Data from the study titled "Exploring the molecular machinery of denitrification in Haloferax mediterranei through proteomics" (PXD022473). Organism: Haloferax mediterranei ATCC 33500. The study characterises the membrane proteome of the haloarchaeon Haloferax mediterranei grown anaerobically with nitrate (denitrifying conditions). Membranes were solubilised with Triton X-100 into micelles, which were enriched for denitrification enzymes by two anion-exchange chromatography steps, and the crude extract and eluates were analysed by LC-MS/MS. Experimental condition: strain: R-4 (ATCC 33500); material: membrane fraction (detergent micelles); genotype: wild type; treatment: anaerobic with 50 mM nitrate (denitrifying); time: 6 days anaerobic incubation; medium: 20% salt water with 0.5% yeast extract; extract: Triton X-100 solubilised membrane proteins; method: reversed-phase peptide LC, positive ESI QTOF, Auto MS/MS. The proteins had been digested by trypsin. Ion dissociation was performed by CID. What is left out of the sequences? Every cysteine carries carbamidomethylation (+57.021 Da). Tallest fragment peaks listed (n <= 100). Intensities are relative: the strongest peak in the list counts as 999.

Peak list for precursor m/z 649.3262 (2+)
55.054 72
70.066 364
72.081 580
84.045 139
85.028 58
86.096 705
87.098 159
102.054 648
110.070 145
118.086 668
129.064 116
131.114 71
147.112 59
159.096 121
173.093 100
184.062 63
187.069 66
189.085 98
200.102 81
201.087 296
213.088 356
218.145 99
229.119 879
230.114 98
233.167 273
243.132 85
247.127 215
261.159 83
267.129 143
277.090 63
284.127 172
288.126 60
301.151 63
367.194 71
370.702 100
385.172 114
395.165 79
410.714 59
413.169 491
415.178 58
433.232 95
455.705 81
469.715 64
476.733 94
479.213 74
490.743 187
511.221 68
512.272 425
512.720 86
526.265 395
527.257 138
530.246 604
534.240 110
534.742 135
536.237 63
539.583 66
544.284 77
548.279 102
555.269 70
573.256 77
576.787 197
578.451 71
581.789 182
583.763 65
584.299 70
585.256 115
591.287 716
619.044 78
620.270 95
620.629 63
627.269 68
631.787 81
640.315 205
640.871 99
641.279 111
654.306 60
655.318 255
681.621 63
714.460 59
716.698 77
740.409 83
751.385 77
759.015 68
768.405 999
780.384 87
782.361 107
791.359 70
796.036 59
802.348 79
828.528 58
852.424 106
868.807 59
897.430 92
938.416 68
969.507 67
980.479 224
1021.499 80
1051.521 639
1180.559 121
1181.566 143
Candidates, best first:
- LFEHQLPDAEV, near certain, 99%
Formula: C59H88N14O19; Calculated mass: 1296.6350 Da; Precursor error: +2.2 ppm; Bonds covered: 8 of 10; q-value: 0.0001; Order not fixed by the main ion series: L1-F2, E3-H4
Annotation:
mz,ion
70.066,imm(P)
72.081,imm(V)
84.045,imm(E-H2O)
86.096,imm(L/I)
87.098,imm(L/I) isotope
102.054,imm(E)
110.070,imm(H)
118.086,y1+
173.093,int AE-CO
187.069,int DA
201.087,int AE
213.088,int PD
229.119,y2-H2O+
233.167,a2+
247.127,y2+
261.159,b2+
395.165,int EHQ
413.169,int PDAE
415.178,y4-H2O+
433.232,b7++
490.743,b8++
526.265,b9++
527.257,b4+
530.246,y5+
581.789,b10-H2O++
640.315,p-H2O++
655.318,b5+
740.409,a6+
751.385,b6-NH3+
768.405,b6+
980.479,b8+
1051.521,b9+
1180.559,b10+
1181.566,b10+ isotope